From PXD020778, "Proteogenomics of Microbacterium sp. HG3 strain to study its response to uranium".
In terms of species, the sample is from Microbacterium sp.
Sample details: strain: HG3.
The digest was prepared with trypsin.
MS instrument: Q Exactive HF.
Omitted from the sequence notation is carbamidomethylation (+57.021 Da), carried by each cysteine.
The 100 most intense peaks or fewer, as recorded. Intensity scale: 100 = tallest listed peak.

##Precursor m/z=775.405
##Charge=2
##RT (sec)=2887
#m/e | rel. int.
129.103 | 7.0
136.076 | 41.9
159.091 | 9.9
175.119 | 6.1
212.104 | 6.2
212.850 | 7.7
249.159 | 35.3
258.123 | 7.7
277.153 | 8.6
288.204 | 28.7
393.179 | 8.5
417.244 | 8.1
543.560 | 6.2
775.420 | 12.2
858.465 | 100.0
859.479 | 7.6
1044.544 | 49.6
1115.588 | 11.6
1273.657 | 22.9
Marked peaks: y1 (175.119); y2 (288.204); y3 (417.244); y7 (858.465); y8 (1044.544); y9 (1115.588); y11 (1273.657); b2 (277.153); a2 (249.159); internal AW (258.123); internal YGTA (393.179); imm(Y) (136.076); imm(W) (159.091)
Top hit: IYGTAWPTKDELR 0.99
Molecular formula: C71H108N18O21; Monoisotopic mass: 1548.7936 Da; Backbone bonds with an ion: 7 of 12; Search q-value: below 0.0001; Protein: Threonine--tRNA ligase (thrS, A0A147F646); Position in protein: 222-234; Measured neutral mass: 1548.795 Da; Order taken from the database: I1-Y2, G3-T4, P7-D10